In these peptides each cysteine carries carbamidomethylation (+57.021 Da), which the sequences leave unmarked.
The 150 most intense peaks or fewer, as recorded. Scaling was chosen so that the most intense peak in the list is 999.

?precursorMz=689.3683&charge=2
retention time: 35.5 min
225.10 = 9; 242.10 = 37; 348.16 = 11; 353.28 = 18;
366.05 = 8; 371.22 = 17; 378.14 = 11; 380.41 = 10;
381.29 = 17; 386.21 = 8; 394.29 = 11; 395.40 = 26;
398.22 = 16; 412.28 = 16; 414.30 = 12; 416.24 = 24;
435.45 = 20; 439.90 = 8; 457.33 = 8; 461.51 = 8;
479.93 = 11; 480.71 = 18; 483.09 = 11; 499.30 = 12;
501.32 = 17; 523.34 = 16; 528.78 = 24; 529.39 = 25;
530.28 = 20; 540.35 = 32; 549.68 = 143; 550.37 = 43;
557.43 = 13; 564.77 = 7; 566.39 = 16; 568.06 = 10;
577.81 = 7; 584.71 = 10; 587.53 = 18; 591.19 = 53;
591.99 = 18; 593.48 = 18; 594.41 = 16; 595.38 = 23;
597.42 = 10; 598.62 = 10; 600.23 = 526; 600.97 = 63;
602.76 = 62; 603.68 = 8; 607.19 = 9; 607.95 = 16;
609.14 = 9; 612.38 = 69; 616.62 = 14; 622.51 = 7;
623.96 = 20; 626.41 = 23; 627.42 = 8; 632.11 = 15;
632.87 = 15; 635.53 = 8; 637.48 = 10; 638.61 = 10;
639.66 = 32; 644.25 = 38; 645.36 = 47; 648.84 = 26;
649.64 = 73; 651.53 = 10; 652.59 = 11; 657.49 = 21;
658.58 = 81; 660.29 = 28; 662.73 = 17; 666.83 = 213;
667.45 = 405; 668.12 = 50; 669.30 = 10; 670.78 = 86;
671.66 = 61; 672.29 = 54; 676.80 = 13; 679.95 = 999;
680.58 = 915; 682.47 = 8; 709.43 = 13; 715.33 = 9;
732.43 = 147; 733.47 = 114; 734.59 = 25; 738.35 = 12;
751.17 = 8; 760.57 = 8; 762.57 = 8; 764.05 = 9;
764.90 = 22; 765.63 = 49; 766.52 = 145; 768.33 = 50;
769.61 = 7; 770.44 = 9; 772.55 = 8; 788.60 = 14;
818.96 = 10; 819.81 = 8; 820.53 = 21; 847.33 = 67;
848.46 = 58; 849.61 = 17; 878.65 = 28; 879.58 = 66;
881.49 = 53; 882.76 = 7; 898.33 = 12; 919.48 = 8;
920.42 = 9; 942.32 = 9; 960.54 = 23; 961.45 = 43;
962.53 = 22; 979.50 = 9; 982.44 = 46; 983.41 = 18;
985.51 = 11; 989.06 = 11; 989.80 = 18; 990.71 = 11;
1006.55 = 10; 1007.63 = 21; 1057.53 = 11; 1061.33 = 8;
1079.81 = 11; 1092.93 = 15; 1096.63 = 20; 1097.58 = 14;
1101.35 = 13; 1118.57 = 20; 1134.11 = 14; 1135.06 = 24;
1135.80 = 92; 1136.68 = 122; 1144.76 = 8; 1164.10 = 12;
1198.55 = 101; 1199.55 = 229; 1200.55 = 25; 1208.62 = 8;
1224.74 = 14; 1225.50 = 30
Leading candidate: LQEQLGNDVVEK(+6.02) (confidence 99%)
Elemental formula: C52[13C]6H98N16O22 | Calculated mass: 1376.7243 Da | Error: -1.6 ppm | Species: Mus musculus | Observed mass: 1376.722 Da
Peak identities:
| m/z | ion |
|---|---|
| 766.52 | y7 |
| 879.58 | y8 |
| 1007.63 | y9 |
| 1136.68 | y10 |
| 242.10 | b2 |
| 612.38 | b5 |
| 1118.57 | y10-H2O |
| 881.49 | b8-NH3 |
| 679.95 | p-H2O^2 |

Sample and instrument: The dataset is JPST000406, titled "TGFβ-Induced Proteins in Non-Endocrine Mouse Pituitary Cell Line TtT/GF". Species: Mus musculus. Recorded for this sample: strain: TtT/GF; material: cultured cells; silac mix: vehicle (light) and SB431542 TGFβ receptor I inhibitor (heavy); fraction: fraction 2. For digestion, trypsin was used. Acquisition instrument: LTQ Orbitrap. Fragment masses are of low resolution, good to about 0.5 m/z.